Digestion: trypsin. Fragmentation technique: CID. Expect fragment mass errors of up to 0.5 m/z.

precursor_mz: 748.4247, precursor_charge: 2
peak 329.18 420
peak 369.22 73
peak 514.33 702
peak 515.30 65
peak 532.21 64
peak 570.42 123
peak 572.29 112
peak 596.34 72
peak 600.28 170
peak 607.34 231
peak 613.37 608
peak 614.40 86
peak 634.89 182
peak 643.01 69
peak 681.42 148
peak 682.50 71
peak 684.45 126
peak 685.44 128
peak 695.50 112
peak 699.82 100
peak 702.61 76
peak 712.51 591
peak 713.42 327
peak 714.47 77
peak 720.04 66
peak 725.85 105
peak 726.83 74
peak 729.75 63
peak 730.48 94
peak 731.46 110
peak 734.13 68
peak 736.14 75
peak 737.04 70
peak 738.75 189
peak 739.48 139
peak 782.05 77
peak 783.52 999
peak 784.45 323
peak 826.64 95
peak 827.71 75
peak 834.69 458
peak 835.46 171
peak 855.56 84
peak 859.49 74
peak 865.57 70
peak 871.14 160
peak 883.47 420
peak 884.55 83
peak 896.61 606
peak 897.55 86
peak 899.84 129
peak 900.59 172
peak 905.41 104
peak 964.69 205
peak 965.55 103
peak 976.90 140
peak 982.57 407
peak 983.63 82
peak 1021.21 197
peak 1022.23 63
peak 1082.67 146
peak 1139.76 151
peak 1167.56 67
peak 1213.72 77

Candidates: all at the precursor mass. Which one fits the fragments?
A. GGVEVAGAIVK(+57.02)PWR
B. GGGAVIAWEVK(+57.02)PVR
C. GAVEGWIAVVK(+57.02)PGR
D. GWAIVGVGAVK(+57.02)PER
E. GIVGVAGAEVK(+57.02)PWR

Candidate C. Matches among the b and y ions: 5 for A, 3 for B, 16 for C, 2 for D and 4 for E.

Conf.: 90%
Peak annotations: 329.18 [y(3)], 514.33 [y(4)], 515.30 [y(4) M+1], 570.42 [y(10) 2+], 572.29 [a(6)], 596.34 [y(5)-NH3], 600.28 [b(6)], 613.37 [y(5)], 614.40 [y(5) M+1], 634.89 [y(11) 2+], 684.45 [y(12) 2+], 685.44 [a(7)], 695.50 [y(6)-NH3 or b(7)-H2O], 712.51 [y(6)], 720.04 [y(13) 2+], 739.48 [precursor-H2O 2+], 783.52 [y(7)], 865.57 [b(9)-H2O], 883.47 [b(9)], 884.55 [b(9) M+1], 896.61 [y(8)], 897.55 [y(8) M+1], 982.57 [b(10)], 983.63 [b(10) M+1], 1082.67 [y(9)], 1139.76 [y(10)], 1167.56 [b(11)]